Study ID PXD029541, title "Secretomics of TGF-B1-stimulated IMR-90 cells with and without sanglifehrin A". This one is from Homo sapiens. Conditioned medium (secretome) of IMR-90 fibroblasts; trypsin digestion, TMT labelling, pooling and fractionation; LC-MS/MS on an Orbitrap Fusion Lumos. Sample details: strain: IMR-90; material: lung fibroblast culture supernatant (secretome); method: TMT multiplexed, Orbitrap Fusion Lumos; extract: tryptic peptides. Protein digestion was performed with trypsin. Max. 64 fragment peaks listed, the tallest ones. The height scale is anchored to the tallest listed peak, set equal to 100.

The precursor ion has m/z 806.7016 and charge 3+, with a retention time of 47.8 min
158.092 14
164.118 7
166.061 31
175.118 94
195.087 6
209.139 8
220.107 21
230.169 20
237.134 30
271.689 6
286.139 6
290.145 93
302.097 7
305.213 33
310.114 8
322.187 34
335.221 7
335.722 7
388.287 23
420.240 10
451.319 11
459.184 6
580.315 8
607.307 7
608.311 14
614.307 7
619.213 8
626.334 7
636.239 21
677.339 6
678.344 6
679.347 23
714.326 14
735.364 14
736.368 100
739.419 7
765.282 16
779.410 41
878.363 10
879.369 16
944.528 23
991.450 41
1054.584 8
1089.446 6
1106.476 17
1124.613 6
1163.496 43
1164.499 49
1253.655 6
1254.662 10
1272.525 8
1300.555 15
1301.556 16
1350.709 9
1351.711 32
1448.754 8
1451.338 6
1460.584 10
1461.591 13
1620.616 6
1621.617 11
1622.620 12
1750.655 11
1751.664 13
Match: VHK(tmtpro)EC(cam)C(cam)HGDLLEC(cam)ADDR (prob. 0.99)
Modified residues: a TMTpro tag on K3, carbamidomethylation on C5, carbamidomethylation on C6 and carbamidomethylation on C13; Calculated monoisotopic mass: 2417.0847 Da; Bonds covered: 13 of 16; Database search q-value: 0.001; Source protein: Albumin (ALB, P02769); Residues: 264-280
Marked peaks:
158.092 14 y1-NH3
164.118 7 ?
166.061 31 ?
175.118 94 y1
195.087 6 ?
209.139 8 a2
220.107 21 ?
230.169 20 ?
237.134 30 b2
271.689 6 ?
286.139 6 internal GDL
290.145 93 y2
302.097 7 internal ADD
305.213 33 tag ion
310.114 8 internal HGD
322.187 34 ?
335.221 7 b3²⁺
335.722 7 ?
388.287 23 ?
420.240 10 ?
451.319 11 ?
459.184 6 y4-NH3
580.315 8 ?
607.307 7 ?
608.311 14 ?
614.307 7 ?
619.213 8 y5-NH3
626.334 7 ?
636.239 21 y5
677.339 6 ?
678.344 6 ?
679.347 23 ?
714.326 14 b9²⁺
735.364 14 ?
736.368 100 ?
739.419 7 ?
765.282 16 y6
779.410 41 ?
878.363 10 y7
879.369 16 ?
944.528 23 ?
991.450 41 y8
1054.584 8 ?
1089.446 6 y9-NH3
1106.476 17 y9
1124.613 6 ?
1163.496 43 y10
1164.499 49 y10 isotope
1253.655 6 ?
1254.662 10 ?
1272.525 8 ?
1300.555 15 y11
1301.556 16 y11 isotope
1350.709 9 ?
1351.711 32 ?
1448.754 8 ?
1451.338 6 ?
1460.584 10 y12
1461.591 13 y12 isotope
1620.616 6 y13
1621.617 11 ?
1622.620 12 ?
1750.655 11 ?
1751.664 13 ?